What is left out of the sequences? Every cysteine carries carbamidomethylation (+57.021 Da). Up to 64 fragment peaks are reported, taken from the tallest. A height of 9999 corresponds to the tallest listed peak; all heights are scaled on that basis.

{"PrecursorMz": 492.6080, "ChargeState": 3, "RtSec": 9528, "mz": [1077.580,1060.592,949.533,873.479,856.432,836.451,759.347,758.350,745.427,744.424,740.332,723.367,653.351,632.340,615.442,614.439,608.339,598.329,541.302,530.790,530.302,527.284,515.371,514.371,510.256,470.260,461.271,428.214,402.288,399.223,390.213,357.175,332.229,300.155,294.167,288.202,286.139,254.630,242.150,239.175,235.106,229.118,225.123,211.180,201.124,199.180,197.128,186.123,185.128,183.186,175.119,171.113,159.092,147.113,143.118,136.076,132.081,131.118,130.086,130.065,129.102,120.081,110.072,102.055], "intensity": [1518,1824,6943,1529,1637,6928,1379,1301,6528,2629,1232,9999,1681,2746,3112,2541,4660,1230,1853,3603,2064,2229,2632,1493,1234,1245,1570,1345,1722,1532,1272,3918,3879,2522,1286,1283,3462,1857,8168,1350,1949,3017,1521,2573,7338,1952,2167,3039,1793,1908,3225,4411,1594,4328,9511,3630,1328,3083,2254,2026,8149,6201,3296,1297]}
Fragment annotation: 147.113 = y(1)+; 332.229 = y(3)+; 461.271 = y(4)+; 608.339 = y(5)+; 723.367 = y(6)+; 836.451 = y(7)+; 949.533 = y(8)+; 653.351 = y(11)++; 171.113 = b(2)+; 286.139 = b(3)+; 399.223 = b(4)+; 527.284 = b(5)+; 129.102 = y(1)-H2O+; 130.086 = y(1)-NH3+; 530.790 = y(9)-NH3++; 510.256 = b(5)-NH3+; 143.118 = a(2)+; 186.123 = int GK; 201.124 = int DL-CO; 229.118 = int DL; 242.150 = int LQ; 300.155 = int ADL; 357.175 = int DLQ; 428.214 = int ADLQ; 470.260 = int DLQL; 102.055 = immonium E; 120.081 = immonium F
Peptide matches: {"VADLQLIDFEGKK": "99%"}
PTMs: none; Chemical formula: C67H110N16O21; Source protein: Calcium-binding protein 39 (CAB39, Q9Y376); Protein positions: 84-96; Protein's organism: Homo sapiens; Order not shown by the fragments: V1-A2, G11-K12

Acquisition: The sample comes from Homo sapiens. Experimental condition: material: peripheral blood mononuclear cell nuclear extract; treatment: none (nuclear proteome); extract: nuclear extract, FASP digest; method: label-free, UPS2 spike-in. Precursors were fragmented using HCD.